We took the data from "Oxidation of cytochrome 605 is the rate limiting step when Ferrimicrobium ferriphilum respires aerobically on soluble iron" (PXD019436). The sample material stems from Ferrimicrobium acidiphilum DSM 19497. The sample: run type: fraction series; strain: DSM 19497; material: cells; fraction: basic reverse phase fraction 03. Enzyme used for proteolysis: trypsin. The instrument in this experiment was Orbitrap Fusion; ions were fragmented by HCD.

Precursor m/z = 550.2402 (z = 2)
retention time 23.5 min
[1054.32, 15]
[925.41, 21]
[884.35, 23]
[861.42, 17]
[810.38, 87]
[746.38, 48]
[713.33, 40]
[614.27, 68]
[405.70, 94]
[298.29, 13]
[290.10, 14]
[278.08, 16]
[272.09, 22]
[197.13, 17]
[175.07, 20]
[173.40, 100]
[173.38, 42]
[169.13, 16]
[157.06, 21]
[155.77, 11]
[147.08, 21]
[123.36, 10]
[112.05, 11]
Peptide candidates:
* SSDPVEM[Oxidation]YR (very high)
Modifications: oxidation on M7
Molecular formula: C45H70N12O18S
Explained intensity: 68%
Backbone bonds with an ion: 4 of 8
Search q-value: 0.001
Protein: Glutamyl-tRNA(Gln) amidotransferase subunit A (gatA1, A0A0D8FW34)
Species: Ferrimicrobium acidiphilum
Residues whose order the peaks leave open: E6-R9
Peak identities: 147.08 a2; 157.06 b2-H2O; 169.13 int. PV-CO; 175.07 b2; 197.13 int. PV; 272.09 b3-H2O; 290.10 b3; 405.70 y6++; 614.27 y4; 713.33 y5; 746.38 y6-CH4SO; 810.38 y6; 861.42 y7-CH4SO; 925.41 y7